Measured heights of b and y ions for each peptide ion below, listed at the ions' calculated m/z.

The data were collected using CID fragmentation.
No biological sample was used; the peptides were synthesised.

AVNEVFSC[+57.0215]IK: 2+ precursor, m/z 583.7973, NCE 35
171.113 [2] "b(2)"
260.197 [3] "y(2)"
285.156 [7] "b(3)"
414.198 [22] "b(4)"
420.228 [16] "y(3)"
498.745 [45] "y(8)^2"
507.260 [47] "y(4)"
513.267 [45] "b(5)"
548.279 [4] "y(9)^2"
654.328 [100] "y(5)"
660.335 [25] "b(6)"
747.367 [9] "b(7)"
753.396 [38] "y(6)"
882.439 [17] "y(7)"
907.398 [3] "b(8)"
996.482 [41] "y(8)"
1020.482 [23] "b(9)"

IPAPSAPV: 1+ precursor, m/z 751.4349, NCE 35
215.139 [5] "y(2)"
282.181 [3] "b(3)"
286.176 [4] "y(3)"
379.234 [2] "b(4)"
466.266 [4] "b(5)"
470.261 [58] "y(5)"
537.303 [100] "b(6)"
541.298 [12] "y(6)"
634.356 [5] "b(7)"
638.351 [14] "y(7)"

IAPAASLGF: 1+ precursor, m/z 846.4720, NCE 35
353.218 [2] "b(4)"
423.224 [1] "y(4)"
424.255 [9] "b(5)"
494.261 [4] "y(5)"
511.287 [11] "b(6)"
624.372 [45] "b(7)"
662.351 [100] "y(7)"
681.393 [32] "b(8)"
733.388 [4] "y(8)"

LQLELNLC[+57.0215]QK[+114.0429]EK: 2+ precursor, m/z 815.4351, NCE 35
242.150 [12] "b(2)"
276.155 [3] "y(2)"
355.234 [13] "b(3)"
484.277 [18] "b(4)"
518.293 [19] "y(3)"
573.800 [9] "y(8)^2"
597.361 [13] "b(5)"
638.322 [7] "y(9)^2"
646.352 [18] "y(4)"
677.861 [7] "b(10)^2"
694.864 [81] "y(10)^2"
711.404 [9] "b(6)"
742.382 [5] "b(11)^2"
758.893 [54] "y(11)^2"
806.383 [78] "y(5)"
824.488 [8] "b(7)"
919.467 [47] "y(6)"
984.518 [6] "b(8)"
1033.510 [100] "y(7)"
1112.577 [6] "b(9)"
1146.594 [60] "y(8)"
1275.636 [38] "y(9)"
1354.715 [11] "b(10)"
1388.720 [38] "y(10)"
1483.757 [11] "b(11)"

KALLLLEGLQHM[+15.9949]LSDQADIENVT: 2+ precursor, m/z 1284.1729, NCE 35
539.392 [1] "b(5)"
652.476 [3] "b(6)"
781.518 [4] "b(7)"
782.450 [2] "b(14)^2"
839.963 [1] "b(15)^2"
889.426 [2] "y(8)"
939.511 [4] "b(17)^2"
951.624 [4] "b(9)"
997.025 [12] "b(18)^2"
1053.567 [22] "b(19)^2"
1079.682 [6] "b(10)"
1091.485 [2] "y(10)"
1118.088 [21] "b(20)^2"
1128.065 [2] "y(20)^2"
1175.110 [18] "b(21)^2"
1184.607 [4] "y(21)^2"
1204.569 [2] "y(11)"
1216.741 [14] "b(11)"
1220.125 [2] "y(22)^2"
1224.644 [100] "b(22)^2"
1363.777 [2] "b(12)"
1476.861 [7] "b(13)"
1488.663 [3] "y(13)"
1563.893 [4] "b(14)"
1616.722 [1] "y(14)"
1678.920 [6] "b(15)"
1786.828 [3] "y(16)"
1806.978 [3] "b(16)"
1878.015 [3] "b(17)"
1993.042 [3] "b(18)"

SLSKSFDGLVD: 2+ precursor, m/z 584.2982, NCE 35
201.123 [7] "b(2)"
233.113 [28] "y(2)"
288.155 [3] "b(3)"
403.219 [5] "y(4)"
416.250 [21] "b(4)"
468.245 [28] "b(9)^2"
484.240 [4] "y(9)^2"
503.282 [19] "b(5)"
518.246 [100] "y(5)"
540.782 [4] "y(10)^2"
650.351 [8] "b(6)"
665.314 [3] "y(6)"
752.346 [6] "y(7)"
765.378 [11] "b(7)"
822.399 [3] "b(8)"
880.441 [3] "y(8)"
935.483 [87] "b(9)"
967.473 [28] "y(9)"
1034.552 [5] "b(10)"

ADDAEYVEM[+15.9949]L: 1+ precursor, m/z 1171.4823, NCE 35
408.180 [5] "y(3)"
502.178 [3] "b(5)"
507.248 [16] "y(4)"
665.241 [20] "b(6)"
670.312 [30] "y(5)"
764.310 [80] "b(7)"
799.354 [9] "y(6)"
870.391 [5] "y(7)"
893.352 [59] "b(8)"
985.418 [4] "y(8)"
1040.388 [100] "b(9)"
1100.445 [1] "y(9)"

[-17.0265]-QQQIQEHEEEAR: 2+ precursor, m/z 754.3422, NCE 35
240.098 [19] "b(2)"
246.156 [25] "y(2)"
368.156 [100] "b(3)"
375.199 [16] "y(3)"
385.675 [2] "y(6)^2"
438.204 [2] "b(7)^2"
450.196 [3] "y(7)^2"
481.241 [24] "b(4)"
502.725 [3] "b(8)^2"
504.241 [38] "y(4)"
514.226 [21] "y(8)^2"
567.247 [1] "b(9)^2"
570.768 [26] "y(9)^2"
609.299 [4] "b(5)"
631.768 [9] "b(10)^2"
633.284 [58] "y(5)"
634.797 [28] "y(10)^2"
667.286 [4] "b(11)^2"
698.826 [2] "y(11)^2"
738.342 [17] "b(6)"
770.343 [98] "y(6)"
875.401 [23] "b(7)"
899.385 [90] "y(7)"
1004.443 [25] "b(8)"
1027.444 [98] "y(8)"
1133.486 [17] "b(9)"
1140.528 [19] "y(9)"
1262.528 [39] "b(10)"
1333.566 [9] "b(11)"

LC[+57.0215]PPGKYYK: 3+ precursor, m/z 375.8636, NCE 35
274.122 [31] "b(2)"
426.734 [100] "y(7)^2"
473.239 [1] "y(3)"
490.239 [2] "b(8)^2"
506.750 [27] "y(8)^2"
755.409 [1] "y(6)"

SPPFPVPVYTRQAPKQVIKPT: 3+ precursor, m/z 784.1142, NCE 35
429.213 [5] "b(4)"
625.334 [2] "b(6)"
683.912 [2] "y(12)^2"
863.504 [12] "y(15)^2"
910.572 [1] "y(8)"
913.038 [3] "y(16)^2"
947.023 [2] "b(17)^2"
961.565 [63] "y(17)^2"
1003.565 [6] "b(18)^2"
1035.099 [13] "y(18)^2"
1067.612 [18] "b(19)^2"
1083.625 [100] "y(19)^2"
1116.139 [2] "b(20)^2"

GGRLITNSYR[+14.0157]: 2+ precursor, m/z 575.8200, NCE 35
189.135 [42] "y(1)"
249.163 [1] "b(5)^2"
271.151 [17] "b(3)"
299.687 [4] "b(6)^2"
327.664 [5] "y(5)^2"
352.198 [8] "y(2)"
356.709 [5] "b(7)^2"
384.235 [5] "b(4)"
400.225 [17] "b(8)^2"
439.230 [11] "y(3)"
440.748 [5] "y(7)^2"
481.756 [9] "b(9)^2"
497.319 [12] "b(5)"
518.799 [25] "y(8)^2"
547.309 [52] "y(9)^2"
553.273 [99] "y(4)"
598.367 [7] "b(6)"
654.321 [51] "y(5)"
712.410 [14] "b(7)"
767.405 [34] "y(6)"
799.442 [15] "b(8)"
880.489 [45] "y(7)"
962.505 [100] "b(9)"
1036.590 [3] "y(8)"

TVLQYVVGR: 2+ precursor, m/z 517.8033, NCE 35
175.119 [3] "y(1)"
201.123 [34] "b(2)"
215.642 [1] "y(4)^2"
232.140 [24] "y(2)"
314.207 [15] "b(3)"
331.209 [29] "y(3)"
361.203 [2] "y(6)^2"
417.745 [97] "y(7)^2"
430.277 [33] "y(4)"
442.266 [15] "b(4)"
467.279 [2] "y(8)^2"
593.341 [70] "y(5)"
605.329 [13] "b(5)"
704.398 [16] "b(6)"
721.399 [46] "y(6)"
803.466 [13] "b(7)"
834.483 [100] "y(7)"
860.488 [3] "b(8)"